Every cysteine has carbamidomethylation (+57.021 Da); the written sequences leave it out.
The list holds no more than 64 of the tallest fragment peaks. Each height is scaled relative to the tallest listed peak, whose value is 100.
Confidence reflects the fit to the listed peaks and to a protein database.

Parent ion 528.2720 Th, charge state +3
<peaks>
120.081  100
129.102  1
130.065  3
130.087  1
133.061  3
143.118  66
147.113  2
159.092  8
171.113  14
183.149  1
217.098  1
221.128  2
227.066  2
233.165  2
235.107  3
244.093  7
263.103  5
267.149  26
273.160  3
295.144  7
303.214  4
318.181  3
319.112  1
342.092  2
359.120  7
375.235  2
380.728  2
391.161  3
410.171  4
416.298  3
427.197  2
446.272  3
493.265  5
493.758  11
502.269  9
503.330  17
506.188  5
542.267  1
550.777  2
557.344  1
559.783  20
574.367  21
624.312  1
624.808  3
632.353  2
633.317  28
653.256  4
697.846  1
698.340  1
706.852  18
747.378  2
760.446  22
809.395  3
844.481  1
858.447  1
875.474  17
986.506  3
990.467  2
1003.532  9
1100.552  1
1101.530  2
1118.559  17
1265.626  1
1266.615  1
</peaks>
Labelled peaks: 147.113 y1; 303.214 y2; 416.298 y3; 503.330 y4; 574.367 y5; 760.446 y6; 380.728 y6 2+; 875.474 y7; 1003.532 y8; 502.269 y8 2+; 1118.559 y9; 559.783 y9 2+; 1265.626 y10; 633.317 y10 2+; 706.852 y11 2+; 171.113 b2; 318.181 b3; 129.102 y1-H2O; 130.087 y1-NH3; 557.344 y5-NH3; 858.447 y7-NH3; 986.506 y8-NH3; 493.265 y8-H2O 2+; 493.758 y8-NH3 2+; 1100.552 y9-H2O; 1101.530 y9-NH3; 550.777 y9-H2O 2+; 624.312 y10-H2O 2+; 624.808 y10-NH3 2+; 697.846 y11-H2O 2+; 698.340 y11-NH3 2+; 143.118 a2; 235.107 internal-FD-CO; 244.093 internal-DQ; 263.103 internal-FD; 267.149 internal-FF-CO; 295.144 internal-FF; 359.120 internal-DQD; 391.161 internal-FDQ; 410.171 internal-FFD; 506.188 internal-FDQD; 120.081 imm(F); 159.092 imm(W)
Proposed peptide: GLFFDQDWASLRK
Chance of being right: 99%
Formula: C74H107N19O20 | Monoisotopic mass: 1581.7940 Da | Mass error: +0.1 ppm | Residues the ladder does not order: G1-L2

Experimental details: Species: Cupriavidus necator H16. Sample details: strain: H16 (DSM 428); genome: GCA_000009285.2; material: whole cells; setting: chemostat steady state; medium: minimal medium, ammonium limitation (fructose carbon source); dilution rate: 0.25 per hour. Enzyme: trypsin. Instrument: Q Exactive HF (fragmentation by HCD).